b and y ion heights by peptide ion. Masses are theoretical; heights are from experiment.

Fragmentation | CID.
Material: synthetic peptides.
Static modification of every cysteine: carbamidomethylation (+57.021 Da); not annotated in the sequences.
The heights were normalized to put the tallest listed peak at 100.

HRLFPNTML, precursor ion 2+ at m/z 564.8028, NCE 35
263.14 6 "y2", 294.17 5 "b2"
364.19 2 "y3", 383.21 2 "b6++"
407.25 6 "b3", 433.74 75 "b7++"
478.23 2 "y4", 496.27 1 "y8++"
499.26 100 "b8++", 554.32 56 "b4"
575.29 28 "y5", 651.37 3 "b5"
722.35 4 "y6", 765.42 6 "b6"
835.44 2 "y7", 866.46 15 "b7"
991.54 1 "y8", 997.50 2 "b8"

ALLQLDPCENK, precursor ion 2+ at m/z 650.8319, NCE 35
185.13 2 "b2", 261.16 8 "y2"
298.21 16 "b3", 324.14 2 "y5++"
381.66 4 "y6++", 390.20 6 "y3"
426.27 18 "b4", 502.23 23 "y8++"
539.36 45 "b5", 550.23 13 "y4"
558.77 48 "y9++", 615.31 5 "y10++"
654.38 2 "b6", 762.31 100 "y6"
875.39 71 "y7", 911.47 5 "b8"
1003.45 34 "y8", 1040.51 10 "b9"
1116.54 8 "y9", 1154.55 4 "b10"

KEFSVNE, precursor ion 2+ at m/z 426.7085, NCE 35
148.06 24 "y1", 258.14 4 "b2"
262.10 63 "y2", 296.16 2 "b5++"
353.18 10 "b6++", 361.17 9 "y3"
405.21 33 "b3", 448.20 16 "y4"
492.25 10 "b4", 591.31 100 "b5"
595.27 8 "y5", 705.36 66 "b6"
724.31 3 "y6"

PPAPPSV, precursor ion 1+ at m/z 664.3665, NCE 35
205.12 2 "y2", 266.15 3 "b3"
302.17 11 "y3", 363.20 6 "b4"
399.22 100 "y4", 470.26 6 "y5"
547.29 7 "b6", 567.31 8 "y6"

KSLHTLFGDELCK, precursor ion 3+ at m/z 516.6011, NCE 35
275.14 14 "y4++", 307.14 7 "y2"
332.65 29 "y5++", 340.71 50 "b6++"
414.24 50 "b7++", 420.23 14 "y3"
434.70 36 "y7++", 442.75 14 "b8++"
466.28 21 "b4", 491.24 29 "y8++"
500.27 21 "b9++", 549.27 29 "y4"
564.79 7 "b10++", 567.32 14 "b5"
610.29 14 "y10++", 621.33 14 "b11++"
664.30 21 "y5", 680.41 21 "b6"
701.35 71 "b12++", 710.35 64 "y12++"
721.32 64 "y6", 868.39 100 "y7"
981.47 7 "y8"

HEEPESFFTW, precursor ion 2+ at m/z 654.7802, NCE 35
205.10 24 "y1", 267.11 2 "b2"
306.14 57 "y2", 396.15 8 "b3"
428.68 2 "b7++", 453.21 44 "y3"
502.21 15 "b8++", 552.74 63 "b9++"
600.28 17 "y4", 622.25 15 "b5"
687.31 9 "y5", 709.28 20 "b6"
856.35 68 "b7", 913.41 10 "y7"
1003.42 89 "b8", 1104.46 100 "b9"

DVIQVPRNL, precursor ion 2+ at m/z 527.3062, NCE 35
215.10 13 "b2", 246.14 1 "y2"
328.19 18 "b3", 363.72 2 "y6++"
402.25 3 "y3", 420.26 49 "y7++"
456.25 17 "b4", 461.76 5 "b8++"
469.79 1 "y8++", 499.30 100 "y4"
555.31 47 "b5", 598.37 38 "y5"
652.37 2 "b6", 726.43 35 "y6"
808.47 3 "b7", 839.51 7 "y7"